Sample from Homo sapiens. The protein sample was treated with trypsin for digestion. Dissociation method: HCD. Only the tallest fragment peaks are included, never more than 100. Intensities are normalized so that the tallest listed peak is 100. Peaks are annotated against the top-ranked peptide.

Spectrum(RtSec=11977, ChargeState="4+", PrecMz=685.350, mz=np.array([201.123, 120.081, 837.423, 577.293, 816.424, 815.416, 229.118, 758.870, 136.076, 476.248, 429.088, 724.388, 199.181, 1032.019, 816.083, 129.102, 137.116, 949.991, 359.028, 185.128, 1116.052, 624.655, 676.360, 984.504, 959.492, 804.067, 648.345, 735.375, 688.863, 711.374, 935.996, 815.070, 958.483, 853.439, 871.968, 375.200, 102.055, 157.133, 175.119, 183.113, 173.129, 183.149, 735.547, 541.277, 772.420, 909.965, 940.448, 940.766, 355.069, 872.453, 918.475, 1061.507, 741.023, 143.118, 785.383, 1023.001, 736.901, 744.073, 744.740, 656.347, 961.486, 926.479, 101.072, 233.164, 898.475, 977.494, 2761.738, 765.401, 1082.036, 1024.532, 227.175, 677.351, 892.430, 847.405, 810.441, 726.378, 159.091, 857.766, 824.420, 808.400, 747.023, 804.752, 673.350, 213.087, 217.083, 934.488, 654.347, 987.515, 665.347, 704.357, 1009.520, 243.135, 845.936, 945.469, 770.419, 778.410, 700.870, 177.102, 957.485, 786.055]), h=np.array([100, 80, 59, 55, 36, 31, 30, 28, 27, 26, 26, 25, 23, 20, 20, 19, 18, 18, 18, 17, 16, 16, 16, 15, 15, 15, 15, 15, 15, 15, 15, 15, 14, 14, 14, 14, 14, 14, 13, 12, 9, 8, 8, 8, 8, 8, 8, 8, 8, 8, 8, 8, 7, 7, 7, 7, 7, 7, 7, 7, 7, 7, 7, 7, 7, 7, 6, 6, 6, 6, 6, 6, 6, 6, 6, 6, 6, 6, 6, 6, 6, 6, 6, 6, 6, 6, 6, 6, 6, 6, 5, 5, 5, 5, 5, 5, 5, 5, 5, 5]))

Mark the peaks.
mz,ion
175.119,y1 +R
375.200,y3 +AE
476.248,y4 +T
577.293,y5 +T
676.360,y6 +V
758.870,y13 2+
815.416,y14 2+ +L
871.968,y15 2+ +I
935.996,y16 2+ +K
1009.520,y17 2+ +M[Oxidation]
673.350,y17 3+
765.401,y19 3+ +YL
837.423,y21 3+ +TD
229.118,b2 +DL
958.483,b16 2+
1032.019,b17 2+ +F
824.420,b14-H2O 2+
1023.001,b17-H2O 2+
201.123,a2
199.181,internal-IL-CO
217.083,internal-TD
227.175,internal-IL
102.055,immonium E
120.081,immonium F
136.076,immonium Y

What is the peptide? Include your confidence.
#1 DLTDYLM[Oxidation]KILTERGYSFVTTAER | 99%

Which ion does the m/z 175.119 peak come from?
That peak, m/z 175.119, is y1: the last residue (R), charge 1+.

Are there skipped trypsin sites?
Yes, 2: after K8 and R13.

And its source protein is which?
Actin, alpha skeletal muscle (ACTA1, P68133), residues 186 to 208 (other genes whose proteins hold it: 3).